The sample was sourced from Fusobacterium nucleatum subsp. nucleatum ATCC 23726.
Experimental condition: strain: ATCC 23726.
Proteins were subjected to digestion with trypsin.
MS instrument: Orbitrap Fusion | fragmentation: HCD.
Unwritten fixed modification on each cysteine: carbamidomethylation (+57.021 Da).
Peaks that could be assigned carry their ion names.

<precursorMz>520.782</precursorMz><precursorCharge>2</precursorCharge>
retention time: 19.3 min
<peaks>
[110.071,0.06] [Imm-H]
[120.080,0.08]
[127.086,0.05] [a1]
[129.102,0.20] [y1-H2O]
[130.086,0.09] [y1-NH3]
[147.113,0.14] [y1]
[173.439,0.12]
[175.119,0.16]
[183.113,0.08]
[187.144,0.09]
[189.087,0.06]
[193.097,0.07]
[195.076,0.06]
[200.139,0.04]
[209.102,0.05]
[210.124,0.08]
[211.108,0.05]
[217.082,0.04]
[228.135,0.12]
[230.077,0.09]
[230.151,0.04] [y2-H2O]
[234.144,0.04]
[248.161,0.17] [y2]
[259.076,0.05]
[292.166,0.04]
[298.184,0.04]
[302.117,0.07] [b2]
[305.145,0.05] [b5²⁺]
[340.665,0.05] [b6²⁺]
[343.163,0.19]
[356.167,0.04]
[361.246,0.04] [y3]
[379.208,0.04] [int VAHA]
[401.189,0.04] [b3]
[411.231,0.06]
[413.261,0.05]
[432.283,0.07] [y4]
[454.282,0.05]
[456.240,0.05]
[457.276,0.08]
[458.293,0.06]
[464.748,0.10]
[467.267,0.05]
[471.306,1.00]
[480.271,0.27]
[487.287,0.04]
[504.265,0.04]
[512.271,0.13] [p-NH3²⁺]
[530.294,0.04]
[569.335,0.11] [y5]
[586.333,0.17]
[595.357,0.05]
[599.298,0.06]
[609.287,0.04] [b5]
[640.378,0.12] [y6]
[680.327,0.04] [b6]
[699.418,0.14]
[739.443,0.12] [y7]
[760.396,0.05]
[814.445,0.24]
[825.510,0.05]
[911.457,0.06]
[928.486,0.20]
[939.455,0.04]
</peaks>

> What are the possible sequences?
#1 [Delta:H(2)C(2)]-QM[Oxidation]VAHALTK [90%]